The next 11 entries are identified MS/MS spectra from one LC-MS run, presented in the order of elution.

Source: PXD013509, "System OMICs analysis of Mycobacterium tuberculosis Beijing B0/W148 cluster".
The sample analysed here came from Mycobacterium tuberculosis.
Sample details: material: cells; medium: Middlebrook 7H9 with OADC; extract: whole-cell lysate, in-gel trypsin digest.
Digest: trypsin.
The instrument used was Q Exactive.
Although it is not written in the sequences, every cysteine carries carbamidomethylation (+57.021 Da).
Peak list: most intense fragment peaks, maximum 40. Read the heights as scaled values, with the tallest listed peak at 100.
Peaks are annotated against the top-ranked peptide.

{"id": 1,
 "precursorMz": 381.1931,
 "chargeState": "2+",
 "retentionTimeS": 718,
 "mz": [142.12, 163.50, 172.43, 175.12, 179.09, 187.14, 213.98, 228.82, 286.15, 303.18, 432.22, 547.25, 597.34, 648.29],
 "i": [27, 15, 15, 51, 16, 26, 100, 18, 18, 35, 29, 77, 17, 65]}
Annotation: 648.29 = y6 | 175.12 = y1 | 303.18 = y3 | 432.22 = y4 | 286.15 = y3-17
Plausible peptides:
* IESEAGR, 0.99
Precursor error: +0.2 ppm
Taxon: Mycobacterium tuberculosis
Order taken from the database: E2-S3, A5-G6

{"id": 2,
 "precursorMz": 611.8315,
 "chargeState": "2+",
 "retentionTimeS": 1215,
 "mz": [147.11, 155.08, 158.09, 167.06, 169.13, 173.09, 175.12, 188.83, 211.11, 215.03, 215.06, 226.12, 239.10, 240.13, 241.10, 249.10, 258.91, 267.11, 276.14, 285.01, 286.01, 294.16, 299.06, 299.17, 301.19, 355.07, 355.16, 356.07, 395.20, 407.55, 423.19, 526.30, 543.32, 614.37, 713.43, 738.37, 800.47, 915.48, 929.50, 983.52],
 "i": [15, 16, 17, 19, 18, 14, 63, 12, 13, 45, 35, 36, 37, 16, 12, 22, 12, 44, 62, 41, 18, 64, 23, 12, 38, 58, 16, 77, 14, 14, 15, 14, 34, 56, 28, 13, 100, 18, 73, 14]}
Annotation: 800.47 = y8 | 929.50 = y9 | 294.16 = b3 | 175.12 = y1 | 276.14 = b3-18 | 614.37 = y6 | 267.11 = internal HE | 543.32 = y5 | 713.43 = y7 | 249.10 = internal HE-18 | 158.09 = y1-17 | 423.19 = b4 | 526.30 = y5-17 | 395.20 = a4 | 299.17 = y6-17^2
Plausible peptides:
* GVHESVAPSALR, 0.99
Precursor error: +1.5 ppm
Taxon: Mycobacterium tuberculosis
Order taken from the database: G1-H3, P8-L11

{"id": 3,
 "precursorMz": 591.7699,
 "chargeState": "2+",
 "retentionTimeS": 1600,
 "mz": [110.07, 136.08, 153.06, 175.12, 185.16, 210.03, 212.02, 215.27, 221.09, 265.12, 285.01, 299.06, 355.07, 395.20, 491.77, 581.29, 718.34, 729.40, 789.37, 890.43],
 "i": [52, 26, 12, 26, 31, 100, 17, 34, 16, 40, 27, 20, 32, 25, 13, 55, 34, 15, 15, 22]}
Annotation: 581.29 = y4 | 110.07 = immonium H | 265.12 = a2 | 718.34 = y5 | 175.12 = y1 | 136.08 = immonium Y | 395.20 = y3 | 890.43 = y7 | 789.37 = y6
Plausible peptides:
* EYTAHWYGR, 0.99
Precursor error: -0.1 ppm
Taxon: Mycobacterium tuberculosis
Order taken from the database: E1-Y2, Y7-G8

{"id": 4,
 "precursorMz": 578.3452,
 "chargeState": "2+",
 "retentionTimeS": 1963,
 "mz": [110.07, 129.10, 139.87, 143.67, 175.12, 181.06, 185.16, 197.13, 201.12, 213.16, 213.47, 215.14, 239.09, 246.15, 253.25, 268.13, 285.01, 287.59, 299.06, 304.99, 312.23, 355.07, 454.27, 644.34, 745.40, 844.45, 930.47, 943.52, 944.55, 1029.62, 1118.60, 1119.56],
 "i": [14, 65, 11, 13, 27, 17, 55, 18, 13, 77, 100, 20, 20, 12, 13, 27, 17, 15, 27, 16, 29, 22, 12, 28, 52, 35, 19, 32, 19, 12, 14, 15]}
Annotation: 213.16 = b2 | 185.16 = a2 | 745.40 = y9 | 844.45 = y10 | 943.52 = y11 | 312.23 = b3 | 644.34 = y8 | 175.12 = y1
Plausible peptides:
* VIVVTGAGGGLGR, 0.90
Precursor error: -1.1 ppm
Taxon: Mycobacterium tuberculosis
Order taken from the database: V1-I2, G6-G12

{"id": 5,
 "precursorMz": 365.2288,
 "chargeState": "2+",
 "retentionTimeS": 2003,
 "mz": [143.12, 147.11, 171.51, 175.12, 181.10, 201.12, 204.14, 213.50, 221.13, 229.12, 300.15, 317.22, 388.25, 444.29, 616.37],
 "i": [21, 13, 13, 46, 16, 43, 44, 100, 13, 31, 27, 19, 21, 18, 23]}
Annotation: 204.14 = y2 | 201.12 = a2 | 229.12 = b2 | 616.37 = y6 | 388.25 = y4 | 317.22 = y3 | 147.11 = y1
Plausible peptides:
* IDLALGK, 0.99
Precursor error: -0.3 ppm
Order taken from the database: none

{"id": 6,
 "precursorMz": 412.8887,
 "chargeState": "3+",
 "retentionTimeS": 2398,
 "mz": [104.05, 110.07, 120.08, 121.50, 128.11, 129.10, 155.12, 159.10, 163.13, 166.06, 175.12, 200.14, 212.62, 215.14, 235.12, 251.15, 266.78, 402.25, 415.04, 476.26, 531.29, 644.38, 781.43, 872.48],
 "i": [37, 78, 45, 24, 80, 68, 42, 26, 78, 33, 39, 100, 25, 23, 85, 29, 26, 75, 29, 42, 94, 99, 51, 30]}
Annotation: 200.14 = a2 | 644.38 = y6 | 531.29 = y5 | 110.07 = immonium H | 402.25 = y4 | 781.43 = y7 | 175.12 = y1 | 104.05 = immonium M | 251.15 = internal HL
Plausible peptides:
* NIMPHLEGLGR, 0.99
Precursor error: -0.2 ppm
Taxon: Mycobacterium tuberculosis
Order taken from the database: N1-P4, G8-G10

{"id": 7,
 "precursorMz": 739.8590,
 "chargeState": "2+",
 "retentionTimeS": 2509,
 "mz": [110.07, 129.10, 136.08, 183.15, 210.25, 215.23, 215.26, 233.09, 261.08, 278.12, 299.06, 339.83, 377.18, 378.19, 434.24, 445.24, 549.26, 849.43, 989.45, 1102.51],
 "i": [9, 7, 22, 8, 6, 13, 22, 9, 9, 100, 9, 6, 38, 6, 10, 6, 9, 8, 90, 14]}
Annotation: 278.12 = b2 | 989.45 = y9 | 377.18 = b3 | 136.08 = immonium Y | 434.24 = y4 | 261.08 = b2-17 | 549.26 = y5
Plausible peptides:
* YNVLPLDDDTASR, 0.90
Precursor error: -1.0 ppm
Taxon: Mycobacterium tuberculosis
Order taken from the database: Y1-N2, P5-D8, T10-R13

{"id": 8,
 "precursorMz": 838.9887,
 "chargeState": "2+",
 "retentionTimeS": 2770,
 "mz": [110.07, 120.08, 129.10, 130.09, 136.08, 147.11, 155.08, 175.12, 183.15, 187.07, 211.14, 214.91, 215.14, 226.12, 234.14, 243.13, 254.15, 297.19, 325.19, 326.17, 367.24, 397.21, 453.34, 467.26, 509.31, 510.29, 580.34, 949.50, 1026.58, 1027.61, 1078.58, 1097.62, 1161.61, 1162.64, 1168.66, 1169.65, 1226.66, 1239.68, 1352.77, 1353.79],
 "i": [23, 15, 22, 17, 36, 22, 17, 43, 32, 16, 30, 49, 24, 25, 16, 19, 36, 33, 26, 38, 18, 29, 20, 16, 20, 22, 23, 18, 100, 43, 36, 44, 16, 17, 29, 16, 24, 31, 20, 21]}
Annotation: 1026.58 = y10 | 1097.62 = y11 | 175.12 = y1 | 1239.68 = y13 | 1168.66 = y12 | 325.19 = b4 | 226.12 = b3 | 580.34 = b7 | 1352.77 = y14 | 509.31 = b6
Plausible peptides:
* APGVLAAAPLATAPSTIR, 0.90
Precursor error: +0.4 ppm
Taxon: Mycobacterium tuberculosis
Order taken from the database: A1-G3, P9-I17

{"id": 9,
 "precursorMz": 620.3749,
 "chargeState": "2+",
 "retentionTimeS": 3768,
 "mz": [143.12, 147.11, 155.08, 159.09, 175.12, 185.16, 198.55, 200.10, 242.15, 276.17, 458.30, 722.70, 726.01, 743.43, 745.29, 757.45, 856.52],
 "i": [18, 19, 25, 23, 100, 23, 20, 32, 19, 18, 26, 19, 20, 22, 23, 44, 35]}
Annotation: 175.12 = y1 | 757.45 = y7 | 856.52 = y8 | 200.10 = b2 | 458.30 = y4
Plausible peptides:
* QAALVLADALVR, 0.90
Precursor error: +0.5 ppm
Order taken from the database: Q1-A2, A3-L4, L6-D8, A9-V11

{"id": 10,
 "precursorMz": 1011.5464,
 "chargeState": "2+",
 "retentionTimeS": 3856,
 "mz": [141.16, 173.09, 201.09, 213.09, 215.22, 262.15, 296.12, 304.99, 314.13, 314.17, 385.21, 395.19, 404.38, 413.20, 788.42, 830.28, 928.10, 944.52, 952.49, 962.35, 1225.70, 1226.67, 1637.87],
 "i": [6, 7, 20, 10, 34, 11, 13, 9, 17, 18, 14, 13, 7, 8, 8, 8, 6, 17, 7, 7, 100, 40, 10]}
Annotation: 1225.70 = y13 | 201.09 = b2 | 314.17 = b3 | 944.52 = y10 | 314.13 = internal PDT | 385.21 = b4 | 296.12 = internal PDT-18 | 262.15 = y2 | 1637.87 = y17 | 213.09 = internal PD | 413.20 = internal PDTV | 788.42 = y8 | 173.09 = a2
Plausible peptides:
* AELAPDTVPLAGVVLAGGESR, 0.90
Precursor error: -0.5 ppm
Taxon: Mycobacterium tuberculosis
Order taken from the database: A1-E2, P5-V8, P9-A11, G12-V13, V14-E19, S20-R21

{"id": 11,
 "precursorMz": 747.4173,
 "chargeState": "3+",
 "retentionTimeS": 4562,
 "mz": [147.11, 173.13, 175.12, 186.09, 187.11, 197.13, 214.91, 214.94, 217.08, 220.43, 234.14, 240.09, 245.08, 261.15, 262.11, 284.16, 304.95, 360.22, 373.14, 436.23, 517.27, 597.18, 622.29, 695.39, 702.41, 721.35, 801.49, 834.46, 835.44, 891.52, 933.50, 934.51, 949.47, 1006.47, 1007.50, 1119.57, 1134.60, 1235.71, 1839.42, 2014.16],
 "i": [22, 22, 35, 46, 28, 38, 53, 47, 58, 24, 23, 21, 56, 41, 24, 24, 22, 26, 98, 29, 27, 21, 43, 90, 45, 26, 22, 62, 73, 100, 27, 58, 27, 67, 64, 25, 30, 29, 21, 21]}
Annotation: 891.52 = b8 | 695.39 = b6 | 702.41 = y6 | 261.15 = y2 | 175.12 = b3-18^2 | 360.22 = y3 | 801.49 = y7 | 147.11 = y1
Plausible peptides:
* RPLVNDPVYGSQLVTQLVNK, 0.90
Precursor error: -1.1 ppm
Taxon: Mycobacterium tuberculosis
Order taken from the database: R1-D6, P7-V8, Y9-L13, T15-L17
Probable second peptide in the scan: DEQIGDLVGEAMSK (2+), giving 234.14 = y2 | 245.08 = b2 | 373.14 = b3 | 436.23 = y4 | 622.29 = y6 | 949.47 = y9